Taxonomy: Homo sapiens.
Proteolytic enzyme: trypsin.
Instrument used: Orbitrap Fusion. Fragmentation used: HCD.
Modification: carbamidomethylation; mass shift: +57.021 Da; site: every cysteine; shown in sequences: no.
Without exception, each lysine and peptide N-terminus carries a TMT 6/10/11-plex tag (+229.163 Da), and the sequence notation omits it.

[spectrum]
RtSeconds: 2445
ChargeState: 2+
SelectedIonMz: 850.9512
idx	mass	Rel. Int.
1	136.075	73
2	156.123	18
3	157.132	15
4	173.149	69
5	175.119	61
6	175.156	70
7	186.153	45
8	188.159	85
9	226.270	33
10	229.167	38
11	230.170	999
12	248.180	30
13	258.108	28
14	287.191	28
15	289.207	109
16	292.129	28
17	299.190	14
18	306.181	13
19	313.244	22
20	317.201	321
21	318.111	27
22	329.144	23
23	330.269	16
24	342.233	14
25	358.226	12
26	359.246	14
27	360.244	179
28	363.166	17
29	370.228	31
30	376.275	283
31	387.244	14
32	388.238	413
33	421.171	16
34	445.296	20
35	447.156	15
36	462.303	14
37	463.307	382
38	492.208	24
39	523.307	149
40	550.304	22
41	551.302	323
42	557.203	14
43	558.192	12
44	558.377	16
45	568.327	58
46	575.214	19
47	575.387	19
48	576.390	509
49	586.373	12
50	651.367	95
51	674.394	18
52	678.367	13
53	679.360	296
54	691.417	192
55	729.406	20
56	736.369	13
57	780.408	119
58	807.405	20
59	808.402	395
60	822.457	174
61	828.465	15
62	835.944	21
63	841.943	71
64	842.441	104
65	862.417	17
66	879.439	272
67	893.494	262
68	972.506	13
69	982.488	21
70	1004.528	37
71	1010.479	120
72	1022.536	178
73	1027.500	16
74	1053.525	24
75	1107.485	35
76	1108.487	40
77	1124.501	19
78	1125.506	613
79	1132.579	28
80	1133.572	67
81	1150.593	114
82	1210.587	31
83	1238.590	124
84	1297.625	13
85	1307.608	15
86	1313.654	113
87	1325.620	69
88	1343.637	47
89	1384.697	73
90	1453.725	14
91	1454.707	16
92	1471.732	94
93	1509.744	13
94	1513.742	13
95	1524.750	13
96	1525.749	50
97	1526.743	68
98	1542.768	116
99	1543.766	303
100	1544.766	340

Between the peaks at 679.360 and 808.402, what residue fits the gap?
With a residue mass of 129.043, glutamate (E) matches the gap of 129.042.

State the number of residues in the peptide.
Number of residues: 11.

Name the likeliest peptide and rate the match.
1. SAYQEAMDISK - high

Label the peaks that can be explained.
y1 at 376.275, y2 at 463.307, y3 at 576.390, y4 at 691.417, y5 at 822.457, y6 at 893.494, y7 at 1022.536, y8 at 1150.593, y9 at 1313.654, y10 at 1384.697, b1 at 317.201, b2 at 388.238, b3 at 551.302, b4 at 679.360, b5 at 808.402, b6 at 879.439, b7 at 1010.479, b8 at 1125.506, b9 at 1238.590, b10 at 1325.620, y1-NH3 at 359.246, y2-H2O at 445.296, y3-H2O at 558.377, y4-NH3 at 674.394, y7-H2O at 1004.528, y8-H2O at 1132.579, y8-NH3 at 1133.572, b2-H2O at 370.228, b6-NH3 at 862.417, b8-NH3 at 1108.487, b10-H2O at 1307.608, a1 at 289.207, a2 at 360.244, a3 at 523.307, a4 at 651.367, a5 at 780.408, a7 at 982.488, a9 at 1210.587, a10 at 1297.625, prec-H2O^2 at 841.943, prec-NH3^2 at 842.441, internal QE at 258.108, internal YQ at 292.129, internal AMD at 318.111, internal QEA at 329.144, internal AYQ at 363.166, internal YQE at 421.171, internal EAMD at 447.156, internal AYQE at 492.208, imm Y at 136.075, intact tag at 230.170

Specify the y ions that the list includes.
y1, y2, y3, y4, y5, y6, y7, y8, y9 and y10.

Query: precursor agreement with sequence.
Error in ppm: +1.3 (calculated m/z 850.9501).

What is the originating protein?
14-3-3 protein sigma (SFN, P31947), residues 149 to 159.

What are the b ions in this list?
b1, b2, b3, b4, b5, b6, b7, b8, b9 and b10.